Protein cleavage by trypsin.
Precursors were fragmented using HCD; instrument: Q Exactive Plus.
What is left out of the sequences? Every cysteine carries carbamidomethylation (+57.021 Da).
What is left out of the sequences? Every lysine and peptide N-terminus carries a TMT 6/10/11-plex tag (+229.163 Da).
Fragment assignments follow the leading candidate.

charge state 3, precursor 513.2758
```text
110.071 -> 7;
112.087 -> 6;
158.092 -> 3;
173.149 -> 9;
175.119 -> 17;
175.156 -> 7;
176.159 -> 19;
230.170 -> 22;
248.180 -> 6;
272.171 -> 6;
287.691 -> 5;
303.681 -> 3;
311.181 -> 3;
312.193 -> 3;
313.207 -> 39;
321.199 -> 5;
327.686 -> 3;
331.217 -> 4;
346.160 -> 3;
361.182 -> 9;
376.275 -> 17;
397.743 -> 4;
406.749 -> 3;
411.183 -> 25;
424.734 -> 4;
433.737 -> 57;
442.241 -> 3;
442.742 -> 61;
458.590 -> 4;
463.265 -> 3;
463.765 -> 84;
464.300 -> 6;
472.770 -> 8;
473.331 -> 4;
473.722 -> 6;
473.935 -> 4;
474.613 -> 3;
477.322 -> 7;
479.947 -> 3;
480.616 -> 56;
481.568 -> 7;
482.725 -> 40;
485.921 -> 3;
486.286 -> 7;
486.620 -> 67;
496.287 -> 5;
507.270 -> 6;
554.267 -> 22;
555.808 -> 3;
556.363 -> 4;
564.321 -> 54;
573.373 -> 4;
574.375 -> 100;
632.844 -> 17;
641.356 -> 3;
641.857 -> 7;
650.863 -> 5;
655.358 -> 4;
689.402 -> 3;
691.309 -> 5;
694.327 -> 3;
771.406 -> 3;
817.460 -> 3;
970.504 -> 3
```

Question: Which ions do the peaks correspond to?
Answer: 376.275 y1 | 477.322 y2 | 574.375 y3 | 287.691 y3^2+ | 689.402 y4 | 817.460 y5 | 564.321 y8^2+ | 411.183 b1 | 361.182 b4^2+ | 482.725 b6^2+ | 556.363 y3-H2O | 555.808 y8-NH3^2+ | 312.193 b4-H3PO4^2+ | 433.737 b6-H3PO4^2+ | 473.722 b6-H2O^2+ | 480.616 precursor-H3PO4^3+ | 507.270 precursor-H2O^3+ | 311.181 int. PGR | 554.267 int. PGRQD | 112.087 immonium R-NH3 | 230.170 cleaved tag

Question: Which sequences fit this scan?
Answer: T(ph)PGRQDPTK (confident, 99%)

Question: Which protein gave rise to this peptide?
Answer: La-related protein 1B isoform X1 (larp1b, A0AB32TBB5), residues 759 to 767.